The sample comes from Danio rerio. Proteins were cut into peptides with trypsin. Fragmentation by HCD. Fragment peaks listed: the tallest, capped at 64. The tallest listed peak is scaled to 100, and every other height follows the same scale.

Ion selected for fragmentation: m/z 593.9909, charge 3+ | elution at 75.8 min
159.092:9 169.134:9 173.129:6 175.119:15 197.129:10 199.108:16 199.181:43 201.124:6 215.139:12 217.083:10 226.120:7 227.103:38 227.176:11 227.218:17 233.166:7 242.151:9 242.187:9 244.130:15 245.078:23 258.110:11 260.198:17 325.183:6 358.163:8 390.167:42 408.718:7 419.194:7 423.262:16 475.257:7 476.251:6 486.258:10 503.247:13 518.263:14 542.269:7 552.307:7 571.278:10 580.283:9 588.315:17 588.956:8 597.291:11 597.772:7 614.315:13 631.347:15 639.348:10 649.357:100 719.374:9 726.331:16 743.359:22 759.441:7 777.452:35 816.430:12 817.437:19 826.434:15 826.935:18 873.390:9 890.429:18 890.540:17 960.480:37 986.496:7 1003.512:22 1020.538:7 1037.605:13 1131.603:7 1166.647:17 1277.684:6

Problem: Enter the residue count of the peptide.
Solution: Its length is 14 residues.

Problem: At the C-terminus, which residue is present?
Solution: Lysine [K].

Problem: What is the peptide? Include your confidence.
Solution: KDELQEFLKPEYLK
Confidence in the match: almost certain
Also possible: none

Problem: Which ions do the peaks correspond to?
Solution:
int(DE-CO): 217.08
b2-H2O: 226.12
b2-NH3: 227.10
int(LQ): 242.15
y2-H2O: 242.19
b2: 244.13
int(DE): 245.08
int(QE): 258.11
y2: 260.20
y5++: 325.18
int(DEL): 358.16
int(PEY): 390.17
y3: 423.26
b4: 486.26
int(LQEF): 518.26
y4: 552.31
precursor-NH3+++: 588.32
b5-NH3: 597.29
b5: 614.32
y5-H2O: 631.35
y10-NH3++: 639.35
y5: 649.36
b6-NH3: 726.33
b6: 743.36
y6-H2O: 759.44
y6: 777.45
b13++: 817.44
y13++: 826.43
y13++ isotope: 826.94
b7: 890.43
y7: 890.54
b8: 1003.51
y8: 1037.61
b9: 1131.60
y9: 1166.65
y10-NH3: 1277.68